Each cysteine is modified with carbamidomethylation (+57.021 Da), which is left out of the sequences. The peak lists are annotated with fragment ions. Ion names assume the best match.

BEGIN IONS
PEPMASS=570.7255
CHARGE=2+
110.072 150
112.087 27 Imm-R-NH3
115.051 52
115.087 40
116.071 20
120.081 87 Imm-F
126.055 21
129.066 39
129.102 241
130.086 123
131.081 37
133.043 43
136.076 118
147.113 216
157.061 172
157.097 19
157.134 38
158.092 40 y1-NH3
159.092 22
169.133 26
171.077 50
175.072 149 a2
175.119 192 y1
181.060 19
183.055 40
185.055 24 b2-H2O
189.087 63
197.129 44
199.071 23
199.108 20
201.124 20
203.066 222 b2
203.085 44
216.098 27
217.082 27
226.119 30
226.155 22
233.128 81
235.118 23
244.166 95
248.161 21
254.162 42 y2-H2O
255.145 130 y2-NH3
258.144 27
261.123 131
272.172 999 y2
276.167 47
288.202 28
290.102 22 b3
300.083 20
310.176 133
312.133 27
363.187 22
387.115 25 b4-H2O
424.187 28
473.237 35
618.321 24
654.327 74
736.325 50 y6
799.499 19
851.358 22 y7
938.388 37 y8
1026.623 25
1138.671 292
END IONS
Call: SDSDSDFDPR
Probability: 99%
Formula: C45H65N13O22 | Monoisotopic mass: 1139.4367 Da | Error: -0.2 ppm | Matched intensity: 41% | Bond coverage: 5 of 9 | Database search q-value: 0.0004 | Observed mass: 1139.436 Da | Residues whose order the peaks leave open: S1-D2, S5-D8

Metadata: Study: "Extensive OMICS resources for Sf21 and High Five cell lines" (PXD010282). Species in the dataset: Spodoptera frugiperda and Trichoplusia ni. Sample details: strain: Sf21; material: cells; extract: tryptic peptides, high pH reversed-phase prefractionated; method: MaxQuant Andromeda peak list, HCD FTMS. Digestion: trypsin. Note that fragments of known charge are reported as if singly charged.